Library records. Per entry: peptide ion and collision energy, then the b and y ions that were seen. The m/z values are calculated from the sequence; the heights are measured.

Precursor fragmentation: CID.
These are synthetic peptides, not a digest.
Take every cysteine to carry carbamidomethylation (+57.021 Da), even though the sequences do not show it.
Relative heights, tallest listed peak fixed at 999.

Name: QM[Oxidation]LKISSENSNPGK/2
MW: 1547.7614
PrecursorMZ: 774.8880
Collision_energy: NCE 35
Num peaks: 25
276.1013 33 b2
373.1774 4 y7++
415.2299 13 y4
460.2094 13 y9++
467.2391 24 b8++
502.2620 9 y5
517.2803 15 b4
524.2606 5 b9++
616.3049 25 y6
630.3643 22 b5
637.3409 21 y12++
673.3245 11 b12++
701.8352 287 b13++
710.8586 999 y13++
717.3964 14 b6
745.3475 45 y7
832.3795 10 y8
919.4116 20 y9
933.4710 1 b8
1032.4956 2 y10
1047.5139 19 b9
1160.5906 3 y11
1273.6747 10 y12
1402.6631 117 b13
1420.7101 311 y13

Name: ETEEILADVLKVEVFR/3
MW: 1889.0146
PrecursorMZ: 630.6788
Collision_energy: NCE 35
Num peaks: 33
211.1315 8 y3++
231.0975 10 b2
322.1874 34 y2
325.1870 28 y5++
360.1401 36 b3
389.2345 72 y6++
421.2558 52 y3
445.7766 35 y7++
489.1827 184 b4
495.3108 260 y8++
550.2984 150 y4
552.8242 223 y9++
588.3428 564 y10++
602.2668 846 b5
621.3348 747 b11++
644.8848 999 y11++
649.3668 123 y5
701.4268 377 y12++
715.3509 37 b6
735.3903 32 b13++
765.9481 171 y13++
777.4617 43 y6
786.3880 27 b7
830.4694 202 y14++
858.4587 98 b15++
890.5458 34 y7
901.4149 15 b8
989.6143 7 y8
1000.4833 10 b9
1104.6411 11 y9
1113.5674 45 b10
1175.6783 5 y10
1241.6624 1 b11

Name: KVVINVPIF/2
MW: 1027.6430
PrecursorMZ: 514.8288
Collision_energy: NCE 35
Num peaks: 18
166.0863 220 y1
220.6652 1 b4++
228.1707 15 b2
277.6867 1 b5++
279.1703 32 y2
327.2209 109 b6++
327.2391 109 b3
376.2231 999 y3
440.3231 168 b4
475.2915 182 y4
554.3661 126 b5
589.3344 94 y5
653.4344 807 b6
702.4185 122 y6
750.4872 57 b7
801.4869 31 y7
863.5713 668 b8
900.5553 2 y8

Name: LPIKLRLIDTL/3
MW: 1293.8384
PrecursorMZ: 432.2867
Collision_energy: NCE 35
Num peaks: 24
132.1019 20 y1
211.1441 8 b2
233.1496 19 y2
283.2072 1 b5++
324.2282 3 b3
348.1765 4 y3
361.2578 2 b6++
365.7265 1 y6++
452.3231 1 b4
461.2606 1 y4
474.3419 47 b8++
486.3160 2 y8++
531.8553 76 b9++
542.8581 46 y9++
582.3792 999 b10++
591.3845 127 y10++
721.5083 1 b6
730.4457 1 y6
834.5923 1 b7
843.5298 1 y7
947.6765 1 b8
971.6248 1 y8
1062.7034 1 b9
1084.7089 1 y9

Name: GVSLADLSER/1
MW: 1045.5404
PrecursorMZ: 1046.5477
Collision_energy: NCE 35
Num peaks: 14
304.1616 10 y2
357.2133 10 b4
391.1936 40 y3
428.2504 13 b5
504.2776 999 y4
543.2773 17 b6
619.3046 77 y5
656.3614 43 b7
690.3417 34 y6
743.3934 16 b8
803.4258 48 y7
872.4360 23 b9
890.4578 60 y8
989.5262 8 y9

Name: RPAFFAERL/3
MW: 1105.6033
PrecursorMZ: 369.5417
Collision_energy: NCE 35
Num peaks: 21
132.1019 29 y1
209.1264 7 y3++
236.6370 43 b4++
244.6450 316 y4++
254.1611 188 b2
288.2030 95 y2
310.1712 634 b5++
318.1792 455 y5++
325.1983 162 b3
345.6897 439 b6++
391.7134 55 y6++
410.2110 50 b7++
417.2456 427 y3
427.2320 207 y7++
472.2667 637 b4
488.2616 999 b8++
488.2827 999 y4
619.3351 167 b5
635.3511 161 y5
690.3722 9 b6
782.4196 1 y6

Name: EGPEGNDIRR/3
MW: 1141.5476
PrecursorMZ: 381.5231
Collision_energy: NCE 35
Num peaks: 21
166.1137 2 y2++
175.1190 5 y1
187.0713 2 b2
222.6557 60 y3++
280.1692 14 y4++
284.1241 6 b3
331.2201 1 y2
337.1906 27 y5++
365.7014 999 y6++
413.1667 1 b4
430.2227 31 y7++
444.3041 2 y3
470.1881 3 b5
478.7491 24 y8++
484.7253 5 b9++
507.2598 8 y9++
559.3311 1 y4
584.2311 1 b6
673.3740 1 y5
699.2580 3 b7
730.3954 1 y6

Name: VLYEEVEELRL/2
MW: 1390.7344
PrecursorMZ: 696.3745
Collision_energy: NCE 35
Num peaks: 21
213.1598 14 b2
288.2030 101 y2
376.2231 23 b3
401.2871 77 y3
444.2453 1 y7++
505.2657 40 b4
530.3297 93 y4
590.2982 104 y9++
630.8271 999 b10++
634.3083 42 b5
659.3723 142 y5
733.3767 60 b6
758.4407 69 y6
862.4193 55 b7
887.4833 77 y7
991.4619 60 b8
1016.5259 53 y8
1104.5459 81 b9
1179.5892 126 y9
1260.6471 8 b10
1292.6732 1 y10

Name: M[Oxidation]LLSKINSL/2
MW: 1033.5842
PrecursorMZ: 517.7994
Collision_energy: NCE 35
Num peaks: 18
219.1339 159 y2
261.1267 648 b2
295.1725 7 b5++
331.1976 7 y6++
333.1768 73 y3
374.2108 695 b3
444.2816 116 y8++
446.2609 72 y4
452.2520 630 b8++
461.2428 234 b4
574.3559 124 y5
589.3378 54 b5
661.3879 999 y6
702.4219 178 b6
774.4720 999 y7
816.4648 245 b7
887.5560 49 y8
903.4968 135 b8

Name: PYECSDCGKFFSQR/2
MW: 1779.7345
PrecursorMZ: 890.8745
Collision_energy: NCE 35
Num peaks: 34
261.1234 25 b2
303.1775 28 y2
390.1660 330 b3
390.2096 330 y3
435.2350 4 y7++
515.2504 68 y8++
537.2780 313 y4
549.2050 7 b9++
550.1966 100 b4
572.7639 19 y9++
616.2798 38 y10++
637.2286 42 b5
684.3464 702 y5
696.2734 250 b11++
696.2952 250 y11++
739.7894 6 b12++
752.2556 909 b6
760.8165 504 y12++
812.4413 111 y6
842.3481 424 y13++
869.4628 314 y7
912.2863 34 b7
969.3077 40 b8
1029.4934 999 y8
1097.4027 298 b9
1144.5204 255 y9
1231.5525 322 y10
1244.4711 163 b10
1391.5394 511 b11
1391.5831 511 y11
1478.5715 36 b12
1520.6257 139 y12
1606.6301 101 b13
1683.6890 18 y13

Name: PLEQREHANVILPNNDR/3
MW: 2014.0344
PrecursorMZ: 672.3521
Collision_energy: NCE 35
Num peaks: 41
202.5981 1 y3++
211.1441 16 b2
290.1459 5 y2
308.1459 30 y5++
340.1867 49 b3
364.6879 11 y6++
377.1981 4 b6++
404.1888 11 y3
421.2299 4 y7++
445.7276 62 b7++
468.2453 15 b4
481.2462 179 b8++
518.2318 42 y4
527.7856 12 y9++
538.2676 512 b9++
563.3042 16 y10++
587.8018 999 b10++
615.2845 779 y5
624.3464 49 b5
631.8336 75 y11++
644.3439 525 b11++
696.3549 10 y12++
700.8859 504 b12++
728.3686 398 y6
749.4122 8 b13++
753.3890 26 b6
774.4055 30 y13++
806.4337 9 b14++
841.4526 442 y7
863.4552 15 b15++
890.4479 78 b7
940.5211 93 y8
959.4981 37 y16++
961.4850 27 b8
1054.5640 87 y9
1075.5280 7 b9
1125.6011 37 y10
1174.5963 8 b10
1287.6804 12 b11
1391.7026 2 y12
1400.7645 18 b12

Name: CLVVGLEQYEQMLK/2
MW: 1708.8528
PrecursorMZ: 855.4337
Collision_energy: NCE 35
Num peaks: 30
260.1969 26 y2
274.1220 97 b2
373.1904 537 b3
391.2374 75 y3
470.2339 9 y7++
472.2588 184 b4
519.2960 104 y4
529.2803 45 b5
534.7551 4 y8++
591.2972 11 y9++
642.3643 149 b6
648.3385 110 y5
669.3421 48 y11++
718.8763 114 y12++
771.4069 130 b7
775.4183 15 y13++
811.4019 214 y6
899.4655 63 b8
939.4604 222 y7
1062.5288 97 b9
1068.5031 423 y8
1181.5870 153 y9
1191.5714 115 b10
1238.6085 999 y10
1319.6300 110 b11
1337.6770 529 y11
1436.7454 135 y12
1450.6705 76 b12
1549.8295 1 y13
1563.7545 162 b13

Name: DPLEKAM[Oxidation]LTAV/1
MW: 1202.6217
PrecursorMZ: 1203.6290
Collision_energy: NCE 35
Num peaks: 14
403.2551 1 y4
455.2137 52 b4
550.2905 4 y5
583.3086 41 b5
621.3276 3 y6
654.3457 104 b6
749.4226 67 y7
801.3811 99 b7
878.4652 75 y8
914.4652 314 b8
991.5493 67 y9
1015.5129 369 b9
1086.5499 758 b10
1088.6021 999 y10

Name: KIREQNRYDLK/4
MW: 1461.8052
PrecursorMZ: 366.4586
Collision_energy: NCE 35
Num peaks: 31
130.6021 35 y2++
147.1128 50 y1
176.4482 1 b4+++
199.6473 1 b3++
219.1344 1 b5+++
242.1863 84 b2
257.1487 3 b6+++
260.1969 479 y2
264.1686 4 b4++
270.1486 4 y6+++
309.1824 5 b7+++
328.1979 3 b5++
347.6978 34 y5++
355.8490 3 y8+++
363.5368 1 b8+++
375.2238 6 y3
385.2194 1 b6++
401.8792 999 b9+++
404.7192 8 y6++
407.8827 69 y9+++
445.5774 676 y10+++
468.7485 13 y7++
527.3300 3 b4
533.2698 4 y8++
538.2871 526 y4
602.3151 11 b9++
611.3204 1 y9++
694.3882 1 y5
769.4315 1 b6
808.4312 1 y6
936.4897 1 y7